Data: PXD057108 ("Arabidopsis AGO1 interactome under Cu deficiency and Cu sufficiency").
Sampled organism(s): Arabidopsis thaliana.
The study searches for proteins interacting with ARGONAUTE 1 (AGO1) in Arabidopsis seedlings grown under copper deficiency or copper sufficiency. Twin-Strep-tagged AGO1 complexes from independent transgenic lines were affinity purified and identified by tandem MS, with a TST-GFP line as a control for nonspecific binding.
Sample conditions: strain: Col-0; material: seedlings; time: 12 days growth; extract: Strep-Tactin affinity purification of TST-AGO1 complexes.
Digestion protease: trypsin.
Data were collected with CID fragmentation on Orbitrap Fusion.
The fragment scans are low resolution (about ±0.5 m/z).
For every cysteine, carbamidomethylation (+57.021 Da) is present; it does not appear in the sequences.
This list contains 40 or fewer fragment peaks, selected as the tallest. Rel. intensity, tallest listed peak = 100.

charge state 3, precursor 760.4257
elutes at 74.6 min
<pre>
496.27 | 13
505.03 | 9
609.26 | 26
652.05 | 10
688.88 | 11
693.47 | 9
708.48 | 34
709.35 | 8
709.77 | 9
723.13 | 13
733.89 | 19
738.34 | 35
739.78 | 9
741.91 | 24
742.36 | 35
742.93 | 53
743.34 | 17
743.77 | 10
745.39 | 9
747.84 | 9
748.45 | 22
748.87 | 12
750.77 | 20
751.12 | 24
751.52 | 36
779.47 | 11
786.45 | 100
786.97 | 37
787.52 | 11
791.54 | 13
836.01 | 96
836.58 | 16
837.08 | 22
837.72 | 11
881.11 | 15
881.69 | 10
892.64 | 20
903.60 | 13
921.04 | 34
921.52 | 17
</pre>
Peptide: [Gln->pyro-Glu]-QTLLGLVAPPELVEELKSTMK [0.90]
Monoisotopic mass: 2278.2494 Da; Bonds covered: 6 of 20; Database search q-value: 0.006; Neutral mass: 2278.255 Da
Peak annotations: 836.58 (y7+), 751.12 (y13++), 786.45 (y14++), 836.01 (y15++), 892.64 (y16++), 921.04 (y17++), 496.27 (b5+), 609.26 (b6+), 708.48 (b7+), 779.47 (b8+), 709.35 (b7+ 13C)